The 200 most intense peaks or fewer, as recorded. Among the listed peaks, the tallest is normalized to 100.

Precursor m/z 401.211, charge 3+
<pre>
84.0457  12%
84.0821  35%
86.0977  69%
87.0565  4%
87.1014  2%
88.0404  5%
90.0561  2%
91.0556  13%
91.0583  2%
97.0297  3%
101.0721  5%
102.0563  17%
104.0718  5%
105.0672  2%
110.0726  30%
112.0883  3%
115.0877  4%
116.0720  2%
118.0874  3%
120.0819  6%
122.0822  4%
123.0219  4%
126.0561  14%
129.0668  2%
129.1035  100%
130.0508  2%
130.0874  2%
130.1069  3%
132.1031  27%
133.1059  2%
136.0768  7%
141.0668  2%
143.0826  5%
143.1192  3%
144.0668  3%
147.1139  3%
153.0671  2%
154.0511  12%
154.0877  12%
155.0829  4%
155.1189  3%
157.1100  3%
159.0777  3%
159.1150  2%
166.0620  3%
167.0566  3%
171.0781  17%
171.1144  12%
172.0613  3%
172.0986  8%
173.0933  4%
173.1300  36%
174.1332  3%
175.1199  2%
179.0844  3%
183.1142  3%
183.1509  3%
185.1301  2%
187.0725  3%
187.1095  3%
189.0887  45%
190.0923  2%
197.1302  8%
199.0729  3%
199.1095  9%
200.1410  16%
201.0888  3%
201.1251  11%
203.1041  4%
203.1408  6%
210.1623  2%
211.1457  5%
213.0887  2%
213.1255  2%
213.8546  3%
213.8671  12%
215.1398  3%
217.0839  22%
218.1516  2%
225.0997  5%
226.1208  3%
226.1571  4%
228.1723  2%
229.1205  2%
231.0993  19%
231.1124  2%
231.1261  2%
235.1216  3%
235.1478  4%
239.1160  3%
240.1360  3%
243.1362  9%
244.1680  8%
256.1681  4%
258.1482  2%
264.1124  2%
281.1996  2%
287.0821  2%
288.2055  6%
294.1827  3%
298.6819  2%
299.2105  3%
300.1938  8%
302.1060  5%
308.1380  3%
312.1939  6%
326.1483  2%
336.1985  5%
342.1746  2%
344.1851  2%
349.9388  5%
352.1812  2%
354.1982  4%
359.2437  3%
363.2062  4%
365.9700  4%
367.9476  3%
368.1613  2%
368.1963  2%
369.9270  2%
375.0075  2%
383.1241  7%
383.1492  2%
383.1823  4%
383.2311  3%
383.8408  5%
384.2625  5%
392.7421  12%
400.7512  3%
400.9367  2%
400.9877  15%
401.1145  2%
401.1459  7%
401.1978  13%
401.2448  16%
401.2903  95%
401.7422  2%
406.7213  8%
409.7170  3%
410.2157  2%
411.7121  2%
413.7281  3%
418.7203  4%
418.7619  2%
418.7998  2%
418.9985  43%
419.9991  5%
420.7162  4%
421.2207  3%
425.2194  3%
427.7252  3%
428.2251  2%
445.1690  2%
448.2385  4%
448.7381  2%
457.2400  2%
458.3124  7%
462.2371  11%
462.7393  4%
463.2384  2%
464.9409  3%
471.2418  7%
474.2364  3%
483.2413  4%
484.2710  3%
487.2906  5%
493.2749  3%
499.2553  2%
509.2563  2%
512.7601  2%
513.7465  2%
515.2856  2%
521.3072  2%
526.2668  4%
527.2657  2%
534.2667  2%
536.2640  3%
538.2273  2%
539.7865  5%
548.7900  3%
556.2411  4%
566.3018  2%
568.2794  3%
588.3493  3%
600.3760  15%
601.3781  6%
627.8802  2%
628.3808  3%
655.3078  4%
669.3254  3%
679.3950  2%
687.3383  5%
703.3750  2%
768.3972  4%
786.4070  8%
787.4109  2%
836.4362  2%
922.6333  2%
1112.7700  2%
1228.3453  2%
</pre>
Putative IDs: {"SEAKVTSHTEL": "99%"}
Formula: C50H84N14O20; Calculated monoisotopic mass: 1200.5986 Da; Explained intensity: 28%; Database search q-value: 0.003; Protein's organism: Homo sapiens; Observed mass: 1200.611 Da; Stretches of unproven order: S1-E2, A3-K4, T6-S7
Ion assignments: [(84.0457, "immonium E-H2O"), (84.0821, "immonium K-NH3"), (86.0977, "immonium L/I"), (87.1014, "immonium L/I iso1"), (102.0563, "immonium E"), (110.0726, "immonium H"), (132.1031, "y1"), (133.1059, "y1 iso1"), (189.0887, "a2"), (190.0923, "a2 iso1"), (199.0729, "b2-H2O"), (217.0839, "b2"), (243.1362, "y2-H2O"), (258.1482, "b5^2"), (299.2105, "internal AKV"), (308.1380, "internal TSH-H2O"), (326.1483, "internal TSH"), (344.1851, "y3-H2O"), (368.1613, "internal HTE"), (411.7121, "b8-H2O^2"), (420.7162, "b8^2"), (421.2207, "b8^2 iso1"), (425.2194, "internal VTSH"), (462.2371, "b9-H2O^2"), (462.7393, "b9-H2O^2 iso1"), (463.2384, "b9-H2O^2 iso2"), (471.2418, "b9^2"), (484.2710, "y9-H2O^2"), (487.2906, "a5"), (493.2749, "y9^2"), (499.2553, "y4"), (515.2856, "b5"), (548.7900, "y10-H2O^2"), (568.2794, "y5-H2O"), (669.3254, "y6-H2O"), (687.3383, "y6"), (703.3750, "b7"), (768.3972, "y7-H2O"), (786.4070, "y7"), (787.4109, "y7 iso1")]

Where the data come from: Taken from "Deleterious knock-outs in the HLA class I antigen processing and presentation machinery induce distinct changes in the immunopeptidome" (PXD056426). The sample was sourced from Homo sapiens. The peptides were analyzed without enzymatic digestion. Instrument used: Q Exactive HF. Fragmentation used: HCD.